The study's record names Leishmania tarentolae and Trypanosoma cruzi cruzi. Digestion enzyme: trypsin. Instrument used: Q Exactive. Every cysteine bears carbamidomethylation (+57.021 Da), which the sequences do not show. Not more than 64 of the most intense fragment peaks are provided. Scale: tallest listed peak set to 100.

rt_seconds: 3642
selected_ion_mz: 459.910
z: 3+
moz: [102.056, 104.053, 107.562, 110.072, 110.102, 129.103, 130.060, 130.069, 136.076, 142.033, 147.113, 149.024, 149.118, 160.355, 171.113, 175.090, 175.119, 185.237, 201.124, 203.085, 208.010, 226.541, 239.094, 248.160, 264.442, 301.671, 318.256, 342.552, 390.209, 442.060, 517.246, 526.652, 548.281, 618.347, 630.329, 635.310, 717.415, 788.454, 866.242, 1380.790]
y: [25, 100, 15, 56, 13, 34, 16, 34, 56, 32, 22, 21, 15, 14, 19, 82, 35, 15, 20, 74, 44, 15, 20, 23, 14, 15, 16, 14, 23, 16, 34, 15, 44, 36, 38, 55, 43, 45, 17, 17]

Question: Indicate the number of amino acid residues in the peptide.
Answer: It has 12 residues.

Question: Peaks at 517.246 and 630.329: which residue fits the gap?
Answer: Taking the difference yields 113.083, in agreement with leucine or isoleucine (L/I), residue mass 113.084.

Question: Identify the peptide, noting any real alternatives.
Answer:
1. CKDILLSSATNR (99%)

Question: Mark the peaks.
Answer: 175.119: y1, 390.209: y3, 517.246: b4, 548.281: y5, 630.329: b5, 635.310: y6

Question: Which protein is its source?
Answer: Metallo-beta-lactamase family protein-like protein (LtaPh_2308000, A0A640KI35, Leishmania tarentolae), residues 249 to 260.

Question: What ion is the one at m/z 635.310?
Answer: Peak m/z 635.310 -> y6: the last 6 residues (SSATNR), charge 1+.